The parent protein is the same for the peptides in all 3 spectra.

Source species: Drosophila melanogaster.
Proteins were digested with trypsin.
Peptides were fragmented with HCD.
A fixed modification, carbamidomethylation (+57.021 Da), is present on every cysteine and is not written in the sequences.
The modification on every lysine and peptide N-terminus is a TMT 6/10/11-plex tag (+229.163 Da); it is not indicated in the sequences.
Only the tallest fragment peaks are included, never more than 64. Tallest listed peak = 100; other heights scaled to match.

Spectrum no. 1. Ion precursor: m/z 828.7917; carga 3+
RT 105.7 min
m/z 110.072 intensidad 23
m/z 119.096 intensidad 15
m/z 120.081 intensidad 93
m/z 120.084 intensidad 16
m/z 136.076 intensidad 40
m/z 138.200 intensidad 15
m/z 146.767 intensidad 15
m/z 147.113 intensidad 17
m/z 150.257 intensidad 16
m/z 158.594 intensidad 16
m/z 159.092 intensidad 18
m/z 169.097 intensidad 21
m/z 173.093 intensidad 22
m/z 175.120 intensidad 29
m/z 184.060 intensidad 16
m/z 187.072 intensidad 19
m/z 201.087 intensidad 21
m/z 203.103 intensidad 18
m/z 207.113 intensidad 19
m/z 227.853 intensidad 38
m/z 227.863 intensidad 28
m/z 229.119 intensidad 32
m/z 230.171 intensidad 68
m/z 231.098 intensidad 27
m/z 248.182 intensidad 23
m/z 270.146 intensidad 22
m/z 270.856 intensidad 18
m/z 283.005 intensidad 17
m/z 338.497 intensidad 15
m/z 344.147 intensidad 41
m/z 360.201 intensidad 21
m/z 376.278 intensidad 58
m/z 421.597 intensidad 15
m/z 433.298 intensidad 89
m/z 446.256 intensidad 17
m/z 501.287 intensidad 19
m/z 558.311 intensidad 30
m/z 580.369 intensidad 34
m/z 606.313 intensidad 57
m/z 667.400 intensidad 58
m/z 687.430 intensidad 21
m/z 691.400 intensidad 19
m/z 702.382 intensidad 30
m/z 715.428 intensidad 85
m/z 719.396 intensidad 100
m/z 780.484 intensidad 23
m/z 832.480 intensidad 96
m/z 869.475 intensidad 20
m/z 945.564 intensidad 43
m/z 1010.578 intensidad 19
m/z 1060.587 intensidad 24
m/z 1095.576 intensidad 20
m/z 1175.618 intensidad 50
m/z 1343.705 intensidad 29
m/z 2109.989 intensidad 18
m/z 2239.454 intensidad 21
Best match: DFNIILDDVSLTELSFGK
Estimated probability: 99%
Alternative assignments: -
Peaks accounted for:
m/z 110.072 intensidad 23 [?]
m/z 119.096 intensidad 15 [?]
m/z 120.081 intensidad 93 [F immonium]
m/z 120.084 intensidad 16 [?]
m/z 136.076 intensidad 40 [?]
m/z 138.200 intensidad 15 [?]
m/z 146.767 intensidad 15 [?]
m/z 147.113 intensidad 17 [?]
m/z 150.257 intensidad 16 [?]
m/z 158.594 intensidad 16 [?]
m/z 159.092 intensidad 18 [?]
m/z 169.097 intensidad 21 [?]
m/z 173.093 intensidad 22 [?]
m/z 175.120 intensidad 29 [?]
m/z 184.060 intensidad 16 [?]
m/z 187.072 intensidad 19 [?]
m/z 201.087 intensidad 21 [?]
m/z 203.103 intensidad 18 [int(TE-CO)]
m/z 207.113 intensidad 19 [?]
m/z 227.853 intensidad 38 [?]
m/z 227.863 intensidad 28 [?]
m/z 229.119 intensidad 32 [int(LD)]
m/z 230.171 intensidad 68 [intact tag]
m/z 231.098 intensidad 27 [int(TE)]
m/z 248.182 intensidad 23 [?]
m/z 270.146 intensidad 22 [?]
m/z 270.856 intensidad 18 [?]
m/z 283.005 intensidad 17 [?]
m/z 338.497 intensidad 15 [?]
m/z 344.147 intensidad 41 [int(LDD)]
m/z 360.201 intensidad 21 [?]
m/z 376.278 intensidad 58 [y1]
m/z 421.597 intensidad 15 [?]
m/z 433.298 intensidad 89 [y2]
m/z 446.256 intensidad 17 [?]
m/z 501.287 intensidad 19 [?]
m/z 558.311 intensidad 30 [?]
m/z 580.369 intensidad 34 [y3]
m/z 606.313 intensidad 57 [b3]
m/z 667.400 intensidad 58 [y4]
m/z 687.430 intensidad 21 [?]
m/z 691.400 intensidad 19 [a4]
m/z 702.382 intensidad 30 [?]
m/z 715.428 intensidad 85 [?]
m/z 719.396 intensidad 100 [b4]
m/z 780.484 intensidad 23 [y5]
m/z 832.480 intensidad 96 [b5]
m/z 869.475 intensidad 20 [?]
m/z 945.564 intensidad 43 [b6]
m/z 1010.578 intensidad 19 [y7]
m/z 1060.587 intensidad 24 [b7]
m/z 1095.576 intensidad 20 [?]
m/z 1175.618 intensidad 50 [b8]
m/z 1343.705 intensidad 29 [b10-H2O]
m/z 2109.989 intensidad 18 [?]
m/z 2239.454 intensidad 21 [?]

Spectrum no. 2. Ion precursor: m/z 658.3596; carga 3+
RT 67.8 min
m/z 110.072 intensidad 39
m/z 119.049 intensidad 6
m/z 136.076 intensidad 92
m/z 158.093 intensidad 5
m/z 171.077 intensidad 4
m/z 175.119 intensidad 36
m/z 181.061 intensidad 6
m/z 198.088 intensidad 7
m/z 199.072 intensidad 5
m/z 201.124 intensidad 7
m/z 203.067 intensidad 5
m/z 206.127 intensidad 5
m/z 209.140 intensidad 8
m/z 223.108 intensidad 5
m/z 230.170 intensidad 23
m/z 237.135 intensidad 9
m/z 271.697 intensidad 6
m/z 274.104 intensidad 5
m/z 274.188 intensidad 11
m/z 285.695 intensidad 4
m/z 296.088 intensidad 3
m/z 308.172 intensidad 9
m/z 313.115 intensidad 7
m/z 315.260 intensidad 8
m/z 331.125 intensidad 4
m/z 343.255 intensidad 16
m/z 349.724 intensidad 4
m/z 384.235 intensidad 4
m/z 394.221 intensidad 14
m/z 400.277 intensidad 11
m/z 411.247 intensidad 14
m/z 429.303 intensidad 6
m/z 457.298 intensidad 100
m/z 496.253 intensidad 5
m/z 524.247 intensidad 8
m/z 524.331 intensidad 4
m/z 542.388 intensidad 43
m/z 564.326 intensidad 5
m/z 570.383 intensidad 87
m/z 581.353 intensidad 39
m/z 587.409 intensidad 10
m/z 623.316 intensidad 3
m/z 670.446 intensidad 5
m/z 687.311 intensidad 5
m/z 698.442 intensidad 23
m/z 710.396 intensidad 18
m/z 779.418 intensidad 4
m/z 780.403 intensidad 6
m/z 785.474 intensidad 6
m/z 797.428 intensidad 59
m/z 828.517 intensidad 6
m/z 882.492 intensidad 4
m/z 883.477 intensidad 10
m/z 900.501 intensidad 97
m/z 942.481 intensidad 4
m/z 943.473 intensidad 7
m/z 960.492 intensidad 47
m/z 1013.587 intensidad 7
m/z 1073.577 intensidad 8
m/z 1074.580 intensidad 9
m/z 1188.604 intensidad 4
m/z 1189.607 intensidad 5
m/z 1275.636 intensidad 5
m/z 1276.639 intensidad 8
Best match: LGGIQSDIYSEGLHVR
Estimated probability: 99%
Alternative assignments: -
Peaks accounted for:
m/z 110.072 intensidad 39 [H immonium]
m/z 119.049 intensidad 6 [?]
m/z 136.076 intensidad 92 [Y immonium]
m/z 158.093 intensidad 5 [y1-NH3]
m/z 171.077 intensidad 4 [?]
m/z 175.119 intensidad 36 [y1]
m/z 181.061 intensidad 6 [?]
m/z 198.088 intensidad 7 [?]
m/z 199.072 intensidad 5 [?]
m/z 201.124 intensidad 7 [?]
m/z 203.067 intensidad 5 [int(SD)]
m/z 206.127 intensidad 5 [y3²⁺]
m/z 209.140 intensidad 8 [int(HV-CO)]
m/z 223.108 intensidad 5 [?]
m/z 230.170 intensidad 23 [intact tag]
m/z 237.135 intensidad 9 [int(HV)]
m/z 271.697 intensidad 6 [?]
m/z 274.104 intensidad 5 [int(SEG)]
m/z 274.188 intensidad 11 [y2]
m/z 285.695 intensidad 4 [?]
m/z 296.088 intensidad 3 [?]
m/z 308.172 intensidad 9 [int(GLH)]
m/z 313.115 intensidad 7 [int(QSD-H2O)]
m/z 315.260 intensidad 8 [a1]
m/z 331.125 intensidad 4 [int(QSD)]
m/z 343.255 intensidad 16 [b1]
m/z 349.724 intensidad 4 [?]
m/z 384.235 intensidad 4 [?]
m/z 394.221 intensidad 14 [y3-NH3]
m/z 400.277 intensidad 11 [b2]
m/z 411.247 intensidad 14 [y3]
m/z 429.303 intensidad 6 [a3]
m/z 457.298 intensidad 100 [b3]
m/z 496.253 intensidad 5 [?]
m/z 524.247 intensidad 8 [?]
m/z 524.331 intensidad 4 [y4]
m/z 542.388 intensidad 43 [a4]
m/z 564.326 intensidad 5 [y5-NH3]
m/z 570.383 intensidad 87 [b4]
m/z 581.353 intensidad 39 [y5]
m/z 587.409 intensidad 10 [?]
m/z 623.316 intensidad 3 [?]
m/z 670.446 intensidad 5 [a5]
m/z 687.311 intensidad 5 [?]
m/z 698.442 intensidad 23 [b5]
m/z 710.396 intensidad 18 [y6]
m/z 779.418 intensidad 4 [y7-H2O]
m/z 780.403 intensidad 6 [y7-NH3]
m/z 785.474 intensidad 6 [b6]
m/z 797.428 intensidad 59 [y7]
m/z 828.517 intensidad 6 [?]
m/z 882.492 intensidad 4 [b7-H2O]
m/z 883.477 intensidad 10 [b7-NH3]
m/z 900.501 intensidad 97 [b7]
m/z 942.481 intensidad 4 [y8-H2O]
m/z 943.473 intensidad 7 [y8-NH3]
m/z 960.492 intensidad 47 [y8]
m/z 1013.587 intensidad 7 [b8]
m/z 1073.577 intensidad 8 [y9]
m/z 1074.580 intensidad 9 [y9 13C]
m/z 1188.604 intensidad 4 [y10]
m/z 1189.607 intensidad 5 [y10 13C]
m/z 1275.636 intensidad 5 [y11]
m/z 1276.639 intensidad 8 [?]

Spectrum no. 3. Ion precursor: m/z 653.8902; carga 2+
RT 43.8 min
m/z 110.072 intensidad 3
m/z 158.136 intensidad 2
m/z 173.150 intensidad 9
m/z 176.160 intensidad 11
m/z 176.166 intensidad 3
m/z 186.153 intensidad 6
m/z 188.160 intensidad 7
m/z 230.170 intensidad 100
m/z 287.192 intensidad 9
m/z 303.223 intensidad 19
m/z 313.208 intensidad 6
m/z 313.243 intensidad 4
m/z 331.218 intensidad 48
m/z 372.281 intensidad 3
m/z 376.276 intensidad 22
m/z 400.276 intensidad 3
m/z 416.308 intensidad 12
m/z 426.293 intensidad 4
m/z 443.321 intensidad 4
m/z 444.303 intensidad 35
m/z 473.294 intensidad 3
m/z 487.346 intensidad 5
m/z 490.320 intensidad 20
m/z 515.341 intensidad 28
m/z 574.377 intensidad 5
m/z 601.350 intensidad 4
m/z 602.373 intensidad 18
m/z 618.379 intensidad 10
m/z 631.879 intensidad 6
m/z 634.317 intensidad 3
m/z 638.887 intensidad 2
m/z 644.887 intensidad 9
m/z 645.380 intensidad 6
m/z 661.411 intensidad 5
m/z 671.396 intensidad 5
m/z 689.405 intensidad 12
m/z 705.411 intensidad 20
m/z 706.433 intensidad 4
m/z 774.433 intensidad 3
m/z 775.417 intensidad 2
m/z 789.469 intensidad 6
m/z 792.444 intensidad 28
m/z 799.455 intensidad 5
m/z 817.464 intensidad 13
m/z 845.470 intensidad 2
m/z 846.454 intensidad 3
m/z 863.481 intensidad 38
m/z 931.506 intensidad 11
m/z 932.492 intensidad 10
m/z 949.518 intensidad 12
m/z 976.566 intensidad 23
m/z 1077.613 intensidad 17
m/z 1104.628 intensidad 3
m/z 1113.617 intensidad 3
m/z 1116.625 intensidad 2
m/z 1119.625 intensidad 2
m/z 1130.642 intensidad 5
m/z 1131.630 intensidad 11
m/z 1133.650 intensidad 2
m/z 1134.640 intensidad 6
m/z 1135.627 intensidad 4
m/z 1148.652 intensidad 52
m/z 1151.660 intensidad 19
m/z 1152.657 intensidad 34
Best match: TIASSQNK
Estimated probability: 99%
Alternative assignments: -
Peaks accounted for:
m/z 110.072 intensidad 3 [?]
m/z 158.136 intensidad 2 [?]
m/z 173.150 intensidad 9 [?]
m/z 176.160 intensidad 11 [?]
m/z 176.166 intensidad 3 [?]
m/z 186.153 intensidad 6 [?]
m/z 188.160 intensidad 7 [?]
m/z 230.170 intensidad 100 [intact tag]
m/z 287.192 intensidad 9 [?]
m/z 303.223 intensidad 19 [a1]
m/z 313.208 intensidad 6 [?]
m/z 313.243 intensidad 4 [?]
m/z 331.218 intensidad 48 [b1]
m/z 372.281 intensidad 3 [?]
m/z 376.276 intensidad 22 [y1]
m/z 400.276 intensidad 3 [?]
m/z 416.308 intensidad 12 [a2]
m/z 426.293 intensidad 4 [b2-H2O]
m/z 443.321 intensidad 4 [?]
m/z 444.303 intensidad 35 [b2]
m/z 473.294 intensidad 3 [y2-NH3]
m/z 487.346 intensidad 5 [a3]
m/z 490.320 intensidad 20 [y2]
m/z 515.341 intensidad 28 [b3]
m/z 574.377 intensidad 5 [a4]
m/z 601.350 intensidad 4 [y3-NH3]
m/z 602.373 intensidad 18 [b4]
m/z 618.379 intensidad 10 [y3]
m/z 631.879 intensidad 6 [?]
m/z 634.317 intensidad 3 [?]
m/z 638.887 intensidad 2 [?]
m/z 644.887 intensidad 9 [p-H2O²⁺]
m/z 645.380 intensidad 6 [p-NH3²⁺]
m/z 661.411 intensidad 5 [a5]
m/z 671.396 intensidad 5 [b5-H2O]
m/z 689.405 intensidad 12 [b5]
m/z 705.411 intensidad 20 [y4]
m/z 706.433 intensidad 4 [?]
m/z 774.433 intensidad 3 [y5-H2O]
m/z 775.417 intensidad 2 [y5-NH3]
m/z 789.469 intensidad 6 [a6]
m/z 792.444 intensidad 28 [y5]
m/z 799.455 intensidad 5 [b6-H2O]
m/z 817.464 intensidad 13 [b6]
m/z 845.470 intensidad 2 [y6-H2O]
m/z 846.454 intensidad 3 [y6-NH3]
m/z 863.481 intensidad 38 [y6]
m/z 931.506 intensidad 11 [b7]
m/z 932.492 intensidad 10 [?]
m/z 949.518 intensidad 12 [?]
m/z 976.566 intensidad 23 [y7]
m/z 1077.613 intensidad 17 [?]
m/z 1104.628 intensidad 3 [?]
m/z 1113.617 intensidad 3 [?]
m/z 1116.625 intensidad 2 [?]
m/z 1119.625 intensidad 2 [?]
m/z 1130.642 intensidad 5 [?]
m/z 1131.630 intensidad 11 [?]
m/z 1133.650 intensidad 2 [?]
m/z 1134.640 intensidad 6 [?]
m/z 1135.627 intensidad 4 [?]
m/z 1148.652 intensidad 52 [?]
m/z 1151.660 intensidad 19 [?]
m/z 1152.657 intensidad 34 [?]

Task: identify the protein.
Prohibitin (Phb2, A8DYI6).

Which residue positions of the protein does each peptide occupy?
LGGIQSDIYSEGLHVR (57-72), DFNIILDDVSLTELSFGK (175-192), TIASSQNK (264-271).

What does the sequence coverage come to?
They cover 12% of the protein, 42 of its 338 residues.